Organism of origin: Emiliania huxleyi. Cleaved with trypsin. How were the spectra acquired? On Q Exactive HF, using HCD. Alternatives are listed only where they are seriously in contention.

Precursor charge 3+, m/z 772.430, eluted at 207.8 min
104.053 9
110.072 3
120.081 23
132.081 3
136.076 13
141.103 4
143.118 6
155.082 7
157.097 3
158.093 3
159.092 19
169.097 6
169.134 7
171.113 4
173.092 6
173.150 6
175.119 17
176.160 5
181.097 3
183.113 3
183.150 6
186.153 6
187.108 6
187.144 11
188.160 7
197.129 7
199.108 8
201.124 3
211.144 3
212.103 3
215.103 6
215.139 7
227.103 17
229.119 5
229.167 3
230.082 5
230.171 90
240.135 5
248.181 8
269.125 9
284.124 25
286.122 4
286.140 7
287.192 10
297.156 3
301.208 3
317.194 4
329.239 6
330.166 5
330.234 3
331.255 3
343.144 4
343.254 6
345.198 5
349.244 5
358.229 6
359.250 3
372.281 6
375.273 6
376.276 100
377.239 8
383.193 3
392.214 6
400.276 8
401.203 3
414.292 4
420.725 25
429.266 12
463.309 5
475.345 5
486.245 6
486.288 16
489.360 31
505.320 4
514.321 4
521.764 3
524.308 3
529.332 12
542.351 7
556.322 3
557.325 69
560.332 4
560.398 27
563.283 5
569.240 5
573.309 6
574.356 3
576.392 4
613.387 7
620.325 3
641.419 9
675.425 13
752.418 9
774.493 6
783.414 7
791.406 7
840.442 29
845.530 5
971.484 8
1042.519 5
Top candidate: (tmt)-GAAGAPEGMATIDVAVDALK(tmt) (confidence 0.99)
Modifications: a TMT 6/10/11-plex tag on the N-terminus and a TMT 6/10/11-plex tag on K20
Molecular formula: C95[13C]8H173N23[15N]2O32S
Matched intensity: 52%
Precursor neutral mass: 2314.268 Da
Order taken from the database: P6-E7, T11-V14
Fragment matches: 376.28 y1 | 230.17 intact tag | 557.33 b5 | 489.36 y2 | 840.44 b8 | 560.40 y3 | 284.12 PEG internal | 486.29 b4 | 675.43 y4 | 529.33 a5 | 429.27 b3 | 287.19 b1 | 104.05 M immonium | 971.48 b9 | 783.41 b7 | 286.14 DVA internal | 774.49 y5 | 358.23 b2 | 845.53 y6 | 1042.52 b10 | 330.17 TID internal | 359.25 y1-NH3 | 330.23 a2 | 401.20 ATID internal | 297.16 AGAP internal